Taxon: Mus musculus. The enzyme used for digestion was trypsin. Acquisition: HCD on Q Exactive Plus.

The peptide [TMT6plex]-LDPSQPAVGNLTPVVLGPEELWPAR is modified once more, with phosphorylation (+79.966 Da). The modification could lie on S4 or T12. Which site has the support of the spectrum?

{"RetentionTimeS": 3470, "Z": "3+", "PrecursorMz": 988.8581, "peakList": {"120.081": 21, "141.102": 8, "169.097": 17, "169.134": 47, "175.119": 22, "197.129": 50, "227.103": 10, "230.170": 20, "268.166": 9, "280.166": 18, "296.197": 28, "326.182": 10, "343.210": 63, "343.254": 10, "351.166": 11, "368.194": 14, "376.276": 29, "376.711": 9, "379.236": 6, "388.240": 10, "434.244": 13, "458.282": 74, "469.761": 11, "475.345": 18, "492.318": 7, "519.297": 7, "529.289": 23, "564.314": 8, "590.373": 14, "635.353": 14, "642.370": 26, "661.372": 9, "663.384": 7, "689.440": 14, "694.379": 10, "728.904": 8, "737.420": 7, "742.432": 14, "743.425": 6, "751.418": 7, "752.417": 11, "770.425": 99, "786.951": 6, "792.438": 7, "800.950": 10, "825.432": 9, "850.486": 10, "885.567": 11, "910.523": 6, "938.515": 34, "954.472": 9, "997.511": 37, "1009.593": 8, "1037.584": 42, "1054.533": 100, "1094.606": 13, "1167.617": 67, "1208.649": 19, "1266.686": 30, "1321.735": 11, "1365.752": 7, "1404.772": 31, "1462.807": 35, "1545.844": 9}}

T12 carries the modification: [TMT6plex]-LDPSQPAVGNLT[Phospho]PVVLGPEELWPAR. The observation of b_5+ at 770.425, b_7+ at 938.515 and b_8+ at 1037.584 is consistent with T12 and inconsistent with S4.

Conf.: near certain
Identified fragments:
mz,ion
1054.533,y_9+
770.425,b_5+
458.282,b_2+
1167.617,y_10+
343.210,y_3+
197.129,internal-PV
169.134,internal-PV-CO
1037.584,b_8+
997.511,y_8+
1462.807,y_13+
938.515,b_7+
1404.772,b_12-H3PO4+
1266.686,y_11+
296.197,internal-PVV
642.370,b_4+
529.289,y_4+
175.119,y_1+
230.170,cleaved tag
1208.649,b_10+
169.097,internal-PA
742.432,a_5+
1094.606,b_9+
752.417,b_5-H2O+
1321.735,b_11+
343.254,b_1+
326.182,y_3-NH3+
227.103,internal-PE
268.166,internal-PAV
1545.844,y_14-H3PO4+
1009.593,a_8+
141.102,internal-PA-CO
1365.752,y_12+
910.523,a_7+